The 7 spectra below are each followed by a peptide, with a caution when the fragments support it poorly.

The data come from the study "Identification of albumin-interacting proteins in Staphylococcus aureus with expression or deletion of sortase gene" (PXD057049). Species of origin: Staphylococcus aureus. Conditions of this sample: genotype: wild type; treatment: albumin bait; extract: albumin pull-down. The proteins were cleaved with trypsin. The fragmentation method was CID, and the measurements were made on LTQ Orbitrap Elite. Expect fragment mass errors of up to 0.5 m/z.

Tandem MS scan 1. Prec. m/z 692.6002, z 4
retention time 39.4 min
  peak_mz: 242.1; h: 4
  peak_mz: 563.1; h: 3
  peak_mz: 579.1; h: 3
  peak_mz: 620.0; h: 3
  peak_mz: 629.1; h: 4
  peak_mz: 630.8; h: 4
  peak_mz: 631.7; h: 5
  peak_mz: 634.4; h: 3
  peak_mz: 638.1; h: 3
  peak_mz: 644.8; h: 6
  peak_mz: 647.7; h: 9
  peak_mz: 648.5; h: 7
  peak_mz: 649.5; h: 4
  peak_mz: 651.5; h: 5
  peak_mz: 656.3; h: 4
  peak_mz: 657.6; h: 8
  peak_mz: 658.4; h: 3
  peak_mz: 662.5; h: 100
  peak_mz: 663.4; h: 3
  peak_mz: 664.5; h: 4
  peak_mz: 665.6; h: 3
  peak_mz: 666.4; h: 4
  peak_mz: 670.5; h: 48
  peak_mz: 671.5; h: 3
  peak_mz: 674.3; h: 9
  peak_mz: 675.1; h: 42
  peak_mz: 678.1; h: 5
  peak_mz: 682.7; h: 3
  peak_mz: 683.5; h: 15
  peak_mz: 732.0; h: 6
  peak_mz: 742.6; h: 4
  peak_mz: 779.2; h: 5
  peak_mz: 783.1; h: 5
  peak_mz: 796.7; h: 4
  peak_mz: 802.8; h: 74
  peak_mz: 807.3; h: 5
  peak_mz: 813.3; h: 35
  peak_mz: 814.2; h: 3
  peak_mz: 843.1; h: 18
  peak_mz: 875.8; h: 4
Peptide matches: none found

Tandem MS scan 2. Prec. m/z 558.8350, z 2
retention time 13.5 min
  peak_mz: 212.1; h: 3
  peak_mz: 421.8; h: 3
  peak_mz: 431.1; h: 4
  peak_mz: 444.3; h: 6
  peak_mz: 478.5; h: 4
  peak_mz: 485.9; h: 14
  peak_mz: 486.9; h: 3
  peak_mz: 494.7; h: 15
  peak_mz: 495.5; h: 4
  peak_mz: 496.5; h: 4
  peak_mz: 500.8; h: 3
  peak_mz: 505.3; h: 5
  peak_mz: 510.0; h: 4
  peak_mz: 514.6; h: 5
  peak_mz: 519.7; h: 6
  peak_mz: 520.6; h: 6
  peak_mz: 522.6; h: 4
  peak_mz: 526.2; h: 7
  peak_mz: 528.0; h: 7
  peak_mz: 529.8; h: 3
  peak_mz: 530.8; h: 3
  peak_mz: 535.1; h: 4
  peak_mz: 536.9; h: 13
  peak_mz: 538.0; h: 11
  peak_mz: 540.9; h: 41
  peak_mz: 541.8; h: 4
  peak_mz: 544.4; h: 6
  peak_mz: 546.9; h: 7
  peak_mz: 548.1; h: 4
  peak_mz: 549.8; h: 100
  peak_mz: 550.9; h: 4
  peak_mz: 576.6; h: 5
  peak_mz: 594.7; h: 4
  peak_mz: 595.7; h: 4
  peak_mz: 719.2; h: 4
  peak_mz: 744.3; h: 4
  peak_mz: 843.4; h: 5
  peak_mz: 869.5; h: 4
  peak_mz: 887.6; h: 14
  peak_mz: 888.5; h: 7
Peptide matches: no peptide assigned

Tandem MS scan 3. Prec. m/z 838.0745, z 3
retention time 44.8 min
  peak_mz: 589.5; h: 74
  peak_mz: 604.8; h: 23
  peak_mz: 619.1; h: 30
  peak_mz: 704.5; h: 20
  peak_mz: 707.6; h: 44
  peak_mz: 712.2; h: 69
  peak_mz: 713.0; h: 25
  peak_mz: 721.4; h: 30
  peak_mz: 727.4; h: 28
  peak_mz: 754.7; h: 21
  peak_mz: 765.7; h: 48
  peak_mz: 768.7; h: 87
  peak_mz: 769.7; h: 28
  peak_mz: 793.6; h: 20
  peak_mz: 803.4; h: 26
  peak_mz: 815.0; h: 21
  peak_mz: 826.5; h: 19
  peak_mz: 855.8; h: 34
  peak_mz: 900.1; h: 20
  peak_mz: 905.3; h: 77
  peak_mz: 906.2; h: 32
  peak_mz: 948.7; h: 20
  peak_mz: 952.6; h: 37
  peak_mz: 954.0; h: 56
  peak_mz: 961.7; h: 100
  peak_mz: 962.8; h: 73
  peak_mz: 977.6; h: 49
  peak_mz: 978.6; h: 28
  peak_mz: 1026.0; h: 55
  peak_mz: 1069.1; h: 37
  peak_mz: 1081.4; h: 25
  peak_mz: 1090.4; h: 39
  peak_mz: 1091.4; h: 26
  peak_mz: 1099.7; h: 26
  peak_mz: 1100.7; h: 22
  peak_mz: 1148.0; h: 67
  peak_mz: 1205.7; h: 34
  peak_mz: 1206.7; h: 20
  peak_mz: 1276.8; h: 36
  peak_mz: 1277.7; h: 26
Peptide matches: unidentified

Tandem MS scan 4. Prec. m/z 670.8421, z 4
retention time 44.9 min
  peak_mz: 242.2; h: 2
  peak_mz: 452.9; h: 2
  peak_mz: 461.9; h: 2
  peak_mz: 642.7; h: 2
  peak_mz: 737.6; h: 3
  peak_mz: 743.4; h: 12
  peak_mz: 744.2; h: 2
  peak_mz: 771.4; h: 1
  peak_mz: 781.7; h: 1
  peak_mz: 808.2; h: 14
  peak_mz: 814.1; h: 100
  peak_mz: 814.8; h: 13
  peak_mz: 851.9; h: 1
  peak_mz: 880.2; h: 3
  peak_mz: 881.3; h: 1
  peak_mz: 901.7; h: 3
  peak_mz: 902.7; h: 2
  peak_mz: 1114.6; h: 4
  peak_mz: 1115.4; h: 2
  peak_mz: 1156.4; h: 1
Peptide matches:
1. IEGYSKTVPLTVKGETGGSSSYYTR	uncertain

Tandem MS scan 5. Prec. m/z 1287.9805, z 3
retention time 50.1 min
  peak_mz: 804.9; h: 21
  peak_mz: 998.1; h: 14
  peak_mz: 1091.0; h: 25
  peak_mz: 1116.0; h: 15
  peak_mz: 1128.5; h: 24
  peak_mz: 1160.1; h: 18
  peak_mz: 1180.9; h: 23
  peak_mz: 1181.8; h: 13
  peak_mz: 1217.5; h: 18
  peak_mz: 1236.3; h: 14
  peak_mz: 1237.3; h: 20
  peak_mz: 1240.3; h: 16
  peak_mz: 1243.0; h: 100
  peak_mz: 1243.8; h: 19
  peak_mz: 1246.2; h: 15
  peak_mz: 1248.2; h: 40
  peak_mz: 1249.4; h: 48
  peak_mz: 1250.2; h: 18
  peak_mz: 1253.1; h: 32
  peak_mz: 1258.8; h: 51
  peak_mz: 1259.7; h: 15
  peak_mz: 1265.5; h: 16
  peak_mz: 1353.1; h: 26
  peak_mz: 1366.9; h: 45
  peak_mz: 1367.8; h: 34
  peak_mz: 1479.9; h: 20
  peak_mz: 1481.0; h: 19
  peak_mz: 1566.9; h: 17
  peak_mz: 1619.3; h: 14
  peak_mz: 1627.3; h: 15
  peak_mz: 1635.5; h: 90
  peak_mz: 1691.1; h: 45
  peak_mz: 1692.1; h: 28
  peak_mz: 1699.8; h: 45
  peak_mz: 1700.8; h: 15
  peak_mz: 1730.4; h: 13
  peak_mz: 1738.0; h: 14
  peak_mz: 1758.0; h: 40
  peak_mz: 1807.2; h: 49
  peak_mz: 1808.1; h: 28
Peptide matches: no reliable match

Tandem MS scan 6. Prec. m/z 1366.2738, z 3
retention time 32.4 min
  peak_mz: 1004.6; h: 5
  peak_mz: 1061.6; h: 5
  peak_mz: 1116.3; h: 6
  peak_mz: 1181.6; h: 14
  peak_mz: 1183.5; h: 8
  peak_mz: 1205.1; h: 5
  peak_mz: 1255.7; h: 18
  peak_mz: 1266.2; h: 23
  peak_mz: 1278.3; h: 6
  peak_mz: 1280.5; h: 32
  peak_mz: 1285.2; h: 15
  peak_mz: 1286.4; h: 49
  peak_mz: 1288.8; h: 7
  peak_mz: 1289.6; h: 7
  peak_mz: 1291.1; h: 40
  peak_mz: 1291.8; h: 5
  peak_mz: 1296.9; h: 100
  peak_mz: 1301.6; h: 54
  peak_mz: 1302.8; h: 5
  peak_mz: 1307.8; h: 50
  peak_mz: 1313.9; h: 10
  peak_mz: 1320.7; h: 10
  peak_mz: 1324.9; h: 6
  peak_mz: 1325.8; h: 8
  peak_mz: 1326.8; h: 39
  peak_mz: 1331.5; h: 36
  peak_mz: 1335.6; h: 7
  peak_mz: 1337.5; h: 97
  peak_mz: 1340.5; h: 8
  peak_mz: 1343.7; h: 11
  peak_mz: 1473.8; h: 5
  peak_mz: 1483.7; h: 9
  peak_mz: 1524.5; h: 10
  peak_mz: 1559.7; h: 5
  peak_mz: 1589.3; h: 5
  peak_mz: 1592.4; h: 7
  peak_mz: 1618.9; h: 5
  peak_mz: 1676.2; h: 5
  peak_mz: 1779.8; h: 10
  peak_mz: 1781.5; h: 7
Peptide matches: no reliable match

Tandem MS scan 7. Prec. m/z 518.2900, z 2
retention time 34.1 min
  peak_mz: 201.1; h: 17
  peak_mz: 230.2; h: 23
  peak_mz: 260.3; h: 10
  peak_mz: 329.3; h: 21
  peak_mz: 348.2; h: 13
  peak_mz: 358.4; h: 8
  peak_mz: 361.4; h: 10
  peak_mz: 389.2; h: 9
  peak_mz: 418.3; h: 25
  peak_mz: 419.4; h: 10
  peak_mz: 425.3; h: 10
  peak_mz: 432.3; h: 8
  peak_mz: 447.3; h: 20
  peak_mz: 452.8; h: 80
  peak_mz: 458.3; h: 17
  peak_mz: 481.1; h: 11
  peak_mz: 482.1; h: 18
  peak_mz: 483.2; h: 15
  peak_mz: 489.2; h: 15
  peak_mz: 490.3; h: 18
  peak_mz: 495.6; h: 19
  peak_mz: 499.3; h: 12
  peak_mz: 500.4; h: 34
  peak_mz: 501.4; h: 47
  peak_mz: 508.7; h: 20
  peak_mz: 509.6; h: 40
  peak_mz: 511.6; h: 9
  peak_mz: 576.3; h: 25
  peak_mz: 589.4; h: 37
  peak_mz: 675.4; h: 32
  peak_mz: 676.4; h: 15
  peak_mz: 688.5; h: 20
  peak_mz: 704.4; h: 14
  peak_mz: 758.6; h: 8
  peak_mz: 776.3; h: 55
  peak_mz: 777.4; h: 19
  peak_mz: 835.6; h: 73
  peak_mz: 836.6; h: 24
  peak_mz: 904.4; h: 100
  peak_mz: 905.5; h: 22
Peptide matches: unknown